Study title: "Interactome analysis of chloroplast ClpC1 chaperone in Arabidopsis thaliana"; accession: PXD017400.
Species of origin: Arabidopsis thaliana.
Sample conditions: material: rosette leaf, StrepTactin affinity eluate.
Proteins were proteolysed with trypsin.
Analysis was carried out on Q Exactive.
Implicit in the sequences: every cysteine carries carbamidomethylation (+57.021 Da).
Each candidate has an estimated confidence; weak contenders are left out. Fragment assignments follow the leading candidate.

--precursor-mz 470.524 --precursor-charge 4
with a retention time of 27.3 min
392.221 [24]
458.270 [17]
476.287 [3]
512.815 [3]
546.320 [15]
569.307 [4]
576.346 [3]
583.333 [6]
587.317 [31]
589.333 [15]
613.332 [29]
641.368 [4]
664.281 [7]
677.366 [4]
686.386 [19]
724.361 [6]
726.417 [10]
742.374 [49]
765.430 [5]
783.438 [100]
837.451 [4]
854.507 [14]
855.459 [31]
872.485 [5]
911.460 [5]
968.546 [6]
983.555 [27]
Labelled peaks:
458.270: y4
587.317: y5
686.386: y6
783.438: y7
392.221: y7^2+
512.815: y9^2+
546.320: y14^3+
589.333: y15^3+
641.368: b5
855.459: b7
968.546: b8
569.307: y5-H2O
765.430: y7-H2O
837.451: b7-H2O
Interpretation: LELREVDIKPVESVPR
Assignment confidence: near certain, 99%
PTMs: none
Calculated monoisotopic mass: 1878.0575 Da
Matched intensity: 62%
Cleavages seen: 9 of 15
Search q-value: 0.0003
Measured neutral mass: 1878.067 Da
Order not shown by the fragments: L3-E5, V6-D7, S13-R16